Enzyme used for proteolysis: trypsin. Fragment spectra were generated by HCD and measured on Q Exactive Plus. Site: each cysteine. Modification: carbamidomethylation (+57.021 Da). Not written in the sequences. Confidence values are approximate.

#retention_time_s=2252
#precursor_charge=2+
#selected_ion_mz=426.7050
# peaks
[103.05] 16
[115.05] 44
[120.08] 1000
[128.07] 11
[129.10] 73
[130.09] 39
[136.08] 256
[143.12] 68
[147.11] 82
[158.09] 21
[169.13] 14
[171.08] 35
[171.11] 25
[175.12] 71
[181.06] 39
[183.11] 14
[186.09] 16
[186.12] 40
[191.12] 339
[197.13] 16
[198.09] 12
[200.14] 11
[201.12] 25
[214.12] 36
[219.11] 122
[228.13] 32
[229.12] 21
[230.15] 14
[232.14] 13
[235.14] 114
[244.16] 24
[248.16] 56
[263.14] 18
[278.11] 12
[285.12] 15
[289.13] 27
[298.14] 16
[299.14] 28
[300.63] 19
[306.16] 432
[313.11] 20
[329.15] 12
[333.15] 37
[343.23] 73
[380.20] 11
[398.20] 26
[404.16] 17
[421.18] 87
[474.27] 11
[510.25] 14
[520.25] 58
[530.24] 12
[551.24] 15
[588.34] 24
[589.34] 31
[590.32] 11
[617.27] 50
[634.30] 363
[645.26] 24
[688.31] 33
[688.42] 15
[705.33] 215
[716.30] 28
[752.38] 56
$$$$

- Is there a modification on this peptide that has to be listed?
  No reportable modification.

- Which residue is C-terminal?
  Arginine, symbol R.

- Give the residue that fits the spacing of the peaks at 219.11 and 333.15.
  That is a gap of 114.04, so it matches asparagine (N) (residue mass 114.04).

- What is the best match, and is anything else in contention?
  FANVDMR
Confidence: near certain, 99%

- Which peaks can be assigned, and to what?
  120.08 (immonium F), 158.09 (y1-NH3), 175.12 (y1), 186.09 (int. AN), 186.12 (int. NV-CO), 191.12 (a2), 214.12 (int. NV), 219.11 (b2), 289.13 (y2-NH3), 306.16 (y2), 329.15 (int. NVD), 333.15 (b3), 404.16 (y3-NH3), 421.18 (y3), 520.25 (y4), 617.27 (y5-NH3), 634.30 (y5), 688.31 (y6-NH3), 705.33 (y6)

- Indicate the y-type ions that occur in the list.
  y1, y2, y3, y4, y5 and y6.

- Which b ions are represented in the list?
  b2 and b3.

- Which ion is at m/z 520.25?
  m/z 520.25 is y4: the last 4 residues (VDMR), charge 1+.

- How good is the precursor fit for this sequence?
  Calculated m/z: 426.7053; error: -0.6 ppm.